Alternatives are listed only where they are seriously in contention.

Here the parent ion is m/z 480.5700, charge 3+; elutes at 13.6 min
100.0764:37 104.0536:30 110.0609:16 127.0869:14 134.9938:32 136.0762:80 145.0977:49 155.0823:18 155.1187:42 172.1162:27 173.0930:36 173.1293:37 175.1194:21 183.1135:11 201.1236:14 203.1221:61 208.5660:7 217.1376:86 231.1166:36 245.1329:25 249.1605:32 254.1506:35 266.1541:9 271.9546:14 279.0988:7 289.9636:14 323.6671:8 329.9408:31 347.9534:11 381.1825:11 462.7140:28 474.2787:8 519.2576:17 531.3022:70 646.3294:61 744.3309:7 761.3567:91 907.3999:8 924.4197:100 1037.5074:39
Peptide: ATVMLYDDGNK(+57.02)R - medium
Neutral mass: 1438.688 Da
Labelled peaks:
- y7, 924.42
- y6, 761.36
- internal ML-CO, 217.14
- immonium Y, 136.08
- y4, 531.30
- y5, 646.33
- internal VM-CO, 203.12
- a2, 145.10
- y8, 1037.51
- internal TV-CO, 173.13
- b2, 173.09
- internal VM, 231.12
- b3-H2O, 254.15
- immonium M, 104.05
- y7²⁺, 462.71
- internal ML, 245.13
- y1, 175.12
- b2-H2O, 155.08
- y8²⁺, 519.26
- internal TV, 201.12
- y6²⁺, 381.18
- internal TV-H2O, 183.11
- y4²⁺, 266.15
- y5²⁺, 323.67
- y7-NH3, 907.40
- y3, 474.28
- y6-NH3, 744.33
- internal YD, 279.10

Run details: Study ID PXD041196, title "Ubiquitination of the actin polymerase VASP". The sample comes from Homo sapiens. Sample details: strain: HEK293; material: immunoprecipitated Myc-VASP gel band; genotype: overexpression of Myc-tagged human VASP; treatment: MG-132; dose: 10 µM; time: 1 h; extract: Myc immunoprecipitation. Digestion: trypsin. Mass spectrometer Q Exactive HF, fragmentation HCD.